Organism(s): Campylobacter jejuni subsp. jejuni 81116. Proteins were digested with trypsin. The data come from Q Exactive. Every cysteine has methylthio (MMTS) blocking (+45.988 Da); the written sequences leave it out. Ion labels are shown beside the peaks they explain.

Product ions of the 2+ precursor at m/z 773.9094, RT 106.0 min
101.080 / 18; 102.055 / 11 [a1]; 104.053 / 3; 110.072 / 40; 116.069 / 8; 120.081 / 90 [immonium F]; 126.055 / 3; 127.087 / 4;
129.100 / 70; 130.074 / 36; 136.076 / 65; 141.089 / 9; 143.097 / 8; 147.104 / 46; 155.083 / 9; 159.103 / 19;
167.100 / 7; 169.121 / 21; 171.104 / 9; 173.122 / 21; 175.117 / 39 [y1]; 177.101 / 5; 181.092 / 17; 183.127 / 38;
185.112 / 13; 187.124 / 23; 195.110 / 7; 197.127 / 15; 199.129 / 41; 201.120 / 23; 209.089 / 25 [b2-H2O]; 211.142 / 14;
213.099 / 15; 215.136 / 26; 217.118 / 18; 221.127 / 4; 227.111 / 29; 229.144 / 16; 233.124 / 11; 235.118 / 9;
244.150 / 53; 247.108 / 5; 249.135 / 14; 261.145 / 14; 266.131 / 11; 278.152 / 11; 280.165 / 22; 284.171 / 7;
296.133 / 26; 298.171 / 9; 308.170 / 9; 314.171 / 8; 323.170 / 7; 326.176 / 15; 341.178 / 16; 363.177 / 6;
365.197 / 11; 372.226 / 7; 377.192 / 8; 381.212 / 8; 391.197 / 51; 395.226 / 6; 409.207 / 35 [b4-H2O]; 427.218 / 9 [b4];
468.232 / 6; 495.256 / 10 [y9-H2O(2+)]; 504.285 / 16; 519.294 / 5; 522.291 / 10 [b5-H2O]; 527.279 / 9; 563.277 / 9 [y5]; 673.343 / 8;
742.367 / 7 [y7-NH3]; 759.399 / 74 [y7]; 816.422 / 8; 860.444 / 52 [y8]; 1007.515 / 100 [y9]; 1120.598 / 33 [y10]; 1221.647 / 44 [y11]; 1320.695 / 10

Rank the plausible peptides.
EPVTLFTPVSVSDR
Posterior probability: 99%
Other candidates: nothing close

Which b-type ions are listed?
b4.